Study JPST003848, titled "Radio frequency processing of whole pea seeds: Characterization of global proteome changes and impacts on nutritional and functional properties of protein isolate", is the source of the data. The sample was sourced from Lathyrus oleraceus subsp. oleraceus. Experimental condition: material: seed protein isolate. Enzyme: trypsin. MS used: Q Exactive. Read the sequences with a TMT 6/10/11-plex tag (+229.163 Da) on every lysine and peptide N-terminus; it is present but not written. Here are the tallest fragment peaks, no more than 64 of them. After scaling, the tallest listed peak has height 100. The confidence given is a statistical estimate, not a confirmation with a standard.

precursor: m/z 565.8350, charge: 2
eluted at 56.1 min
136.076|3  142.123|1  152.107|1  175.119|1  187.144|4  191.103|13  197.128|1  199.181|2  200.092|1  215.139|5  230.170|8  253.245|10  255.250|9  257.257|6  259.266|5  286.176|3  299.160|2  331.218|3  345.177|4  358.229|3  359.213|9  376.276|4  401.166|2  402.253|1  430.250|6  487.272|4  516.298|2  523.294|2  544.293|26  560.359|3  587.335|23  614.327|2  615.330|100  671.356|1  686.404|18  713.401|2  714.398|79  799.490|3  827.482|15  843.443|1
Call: EAGGAVILTA
Confidence: 75%
Not ruled out: EAGGAVLLTA (prob. 25%)
Leucine and isoleucine cannot be told apart here.
Assigned peaks, assuming the first: 187.14 [int LT-CO] | 191.10 [y2] | 197.13 [int LT-H2O] | 215.14 [int LT] | 230.17 [cleaved tag] | 286.18 [y3-H2O] | 331.22 [a1] | 359.21 [b1] | 402.25 [a2] | 430.25 [b2] | 487.27 [b3] | 516.30 [a4] | 544.29 [b4] | 587.34 [a5] | 615.33 [b5] | 686.40 [a6] | 714.40 [b6] | 799.49 [a7] | 827.48 [b7]